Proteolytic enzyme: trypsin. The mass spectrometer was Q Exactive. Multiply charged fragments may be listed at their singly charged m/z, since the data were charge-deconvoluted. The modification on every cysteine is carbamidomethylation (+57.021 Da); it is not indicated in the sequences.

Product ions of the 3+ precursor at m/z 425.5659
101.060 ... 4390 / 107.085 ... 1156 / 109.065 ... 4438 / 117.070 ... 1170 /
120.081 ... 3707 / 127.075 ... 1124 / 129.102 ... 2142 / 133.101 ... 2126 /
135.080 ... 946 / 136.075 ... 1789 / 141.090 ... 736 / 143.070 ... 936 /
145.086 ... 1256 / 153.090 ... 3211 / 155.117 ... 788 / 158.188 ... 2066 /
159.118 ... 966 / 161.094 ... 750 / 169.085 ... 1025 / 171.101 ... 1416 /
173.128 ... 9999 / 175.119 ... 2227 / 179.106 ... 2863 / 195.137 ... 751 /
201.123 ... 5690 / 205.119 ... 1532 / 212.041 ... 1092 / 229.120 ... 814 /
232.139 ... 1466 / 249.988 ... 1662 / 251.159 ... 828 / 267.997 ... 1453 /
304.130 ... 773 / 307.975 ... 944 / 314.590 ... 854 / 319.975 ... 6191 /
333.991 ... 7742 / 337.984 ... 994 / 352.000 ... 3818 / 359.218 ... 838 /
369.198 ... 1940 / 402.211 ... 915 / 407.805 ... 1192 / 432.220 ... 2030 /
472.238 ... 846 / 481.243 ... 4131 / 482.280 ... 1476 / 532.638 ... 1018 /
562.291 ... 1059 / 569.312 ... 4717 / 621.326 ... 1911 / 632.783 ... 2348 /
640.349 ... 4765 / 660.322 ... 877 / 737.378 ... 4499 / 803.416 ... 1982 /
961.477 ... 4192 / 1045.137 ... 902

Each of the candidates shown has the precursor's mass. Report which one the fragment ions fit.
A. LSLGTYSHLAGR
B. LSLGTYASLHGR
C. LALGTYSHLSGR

B: LSLGTYASLHGR.

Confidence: high
Ion assignments: y1 175.119, y2 232.139, y3 369.198, y4 482.280, y5 569.312, y6 640.349, y7 803.416, y7++ 402.211, y9 961.477, y9++ 481.243, b2 201.123, y9-H2O++ 472.238, a2 173.128, Y immonium 136.075